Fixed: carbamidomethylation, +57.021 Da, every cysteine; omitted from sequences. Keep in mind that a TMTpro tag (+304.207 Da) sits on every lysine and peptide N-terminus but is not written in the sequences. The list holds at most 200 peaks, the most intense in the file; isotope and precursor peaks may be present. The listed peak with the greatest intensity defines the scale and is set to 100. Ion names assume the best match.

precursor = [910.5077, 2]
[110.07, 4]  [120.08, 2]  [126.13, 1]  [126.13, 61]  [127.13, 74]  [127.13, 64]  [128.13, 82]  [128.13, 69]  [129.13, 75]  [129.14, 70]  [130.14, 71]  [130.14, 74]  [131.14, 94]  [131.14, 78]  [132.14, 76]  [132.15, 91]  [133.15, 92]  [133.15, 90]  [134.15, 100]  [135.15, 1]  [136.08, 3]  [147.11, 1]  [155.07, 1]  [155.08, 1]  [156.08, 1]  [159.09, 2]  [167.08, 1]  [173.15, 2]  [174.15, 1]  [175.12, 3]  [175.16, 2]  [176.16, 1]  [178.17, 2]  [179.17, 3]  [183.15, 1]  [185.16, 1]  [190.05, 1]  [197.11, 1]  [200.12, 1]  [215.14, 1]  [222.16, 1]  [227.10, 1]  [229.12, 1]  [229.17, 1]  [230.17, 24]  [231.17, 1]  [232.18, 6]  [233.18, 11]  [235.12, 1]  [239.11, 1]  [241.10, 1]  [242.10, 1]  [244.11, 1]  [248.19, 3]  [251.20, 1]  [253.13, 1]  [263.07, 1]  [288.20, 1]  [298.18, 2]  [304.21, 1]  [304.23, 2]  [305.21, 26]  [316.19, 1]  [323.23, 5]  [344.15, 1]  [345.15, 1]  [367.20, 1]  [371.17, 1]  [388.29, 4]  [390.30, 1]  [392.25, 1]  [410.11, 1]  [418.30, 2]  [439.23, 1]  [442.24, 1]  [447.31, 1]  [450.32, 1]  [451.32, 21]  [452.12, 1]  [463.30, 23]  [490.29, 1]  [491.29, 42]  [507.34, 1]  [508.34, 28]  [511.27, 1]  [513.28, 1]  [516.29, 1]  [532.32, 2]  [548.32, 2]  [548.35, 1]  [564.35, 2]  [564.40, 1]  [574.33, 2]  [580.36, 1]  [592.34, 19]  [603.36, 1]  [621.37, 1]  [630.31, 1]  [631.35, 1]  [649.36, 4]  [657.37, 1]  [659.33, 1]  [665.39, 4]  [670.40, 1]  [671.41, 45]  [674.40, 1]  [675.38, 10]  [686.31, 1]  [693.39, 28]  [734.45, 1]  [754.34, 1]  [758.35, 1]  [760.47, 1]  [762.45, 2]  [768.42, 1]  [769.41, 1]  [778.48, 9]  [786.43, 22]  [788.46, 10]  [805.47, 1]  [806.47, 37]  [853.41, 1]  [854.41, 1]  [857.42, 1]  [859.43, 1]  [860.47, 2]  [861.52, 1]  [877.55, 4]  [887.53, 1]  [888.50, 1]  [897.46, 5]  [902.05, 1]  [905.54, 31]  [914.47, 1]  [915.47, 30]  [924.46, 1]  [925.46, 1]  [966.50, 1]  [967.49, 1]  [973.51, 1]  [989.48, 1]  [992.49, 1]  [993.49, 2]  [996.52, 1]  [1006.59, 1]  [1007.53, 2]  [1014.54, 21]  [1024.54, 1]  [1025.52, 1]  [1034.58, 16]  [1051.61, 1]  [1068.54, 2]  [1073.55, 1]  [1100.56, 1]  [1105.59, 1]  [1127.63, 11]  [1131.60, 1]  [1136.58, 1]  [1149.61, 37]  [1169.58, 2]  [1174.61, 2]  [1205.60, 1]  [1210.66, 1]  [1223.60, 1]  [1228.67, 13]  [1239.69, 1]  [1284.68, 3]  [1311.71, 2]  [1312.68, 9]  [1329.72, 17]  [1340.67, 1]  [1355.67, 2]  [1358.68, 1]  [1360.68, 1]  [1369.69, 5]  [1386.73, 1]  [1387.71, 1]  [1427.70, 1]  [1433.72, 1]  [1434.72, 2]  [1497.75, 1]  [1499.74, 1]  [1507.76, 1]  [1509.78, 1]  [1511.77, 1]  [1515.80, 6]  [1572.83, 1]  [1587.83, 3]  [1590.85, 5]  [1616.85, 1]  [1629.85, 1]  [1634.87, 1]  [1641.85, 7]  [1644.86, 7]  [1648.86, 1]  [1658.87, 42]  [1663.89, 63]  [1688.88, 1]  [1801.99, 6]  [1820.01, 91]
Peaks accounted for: y1 at 451.32, y2 at 508.34, y3 at 671.41, y4 at 786.43, y5 at 915.47, y6 at 1014.54, y7 at 1127.63, y8 at 1228.67, y9 at 1329.72, b1 at 491.29, b2 at 592.34, b3 at 693.39, b4 at 806.47, b5 at 905.54, b6 at 1034.58, b7 at 1149.61, b8 at 1312.68, b9 at 1369.69, y4-H2O at 768.42, y4-NH3 at 769.41, y5-H2O at 897.46, y8-H2O at 1210.66, y9-H2O at 1311.71, b2-H2O at 574.33, b3-H2O at 675.38, b4-H2O at 788.46, b5-H2O at 887.53, b7-H2O at 1131.60, a1 at 463.30, a2 at 564.35, a3 at 665.39, a4 at 778.48, a5 at 877.55, a6 at 1006.59, a8 at 1284.68, parent at 1820.01, internal TL at 215.14, internal VE at 229.12, internal TTL-H2O at 298.18, internal TTL at 316.19, internal VED at 344.15, imm(Y) at 136.08, imm(W) at 159.09, whole tag at 305.21, reporter ion at 126.13, reporter ion at 126.13, reporter ion at 127.13, reporter ion at 127.13, reporter ion at 128.13, reporter ion at 128.13, reporter ion at 129.13, reporter ion at 129.14, reporter ion at 130.14, reporter ion at 130.14, reporter ion at 131.14, reporter ion at 131.14, reporter ion at 132.14, reporter ion at 132.15, reporter ion at 133.15, reporter ion at 133.15, reporter ion at 134.15, reporter ion at 135.15
Possible identities:
1. WTTLVEDYGK, 99%
Mods: only the fixed ones | Formula: C72[13C]14H132N14[15N]4O24 | Theoretical neutral mass: 1819.0013 Da | Explained intensity: 85% | Bond coverage: 9 of 9 | From protein: 26S proteasome non-ATPase regulatory subunit 12 (PSMD12, A0A9F2WCP9) | Location: 317-326

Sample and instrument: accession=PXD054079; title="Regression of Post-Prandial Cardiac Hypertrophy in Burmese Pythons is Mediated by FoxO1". Species: Python bivittatus. Recorded for this sample: material: heart ventricle tissue; mixed: pooled feeding timepoints (TMT multiplex). Protein cleavage by trypsin. Mass spectrometer used: Q Exactive HF-X. Fragment peaks have been charge-reduced to 1+ wherever their charge could be determined.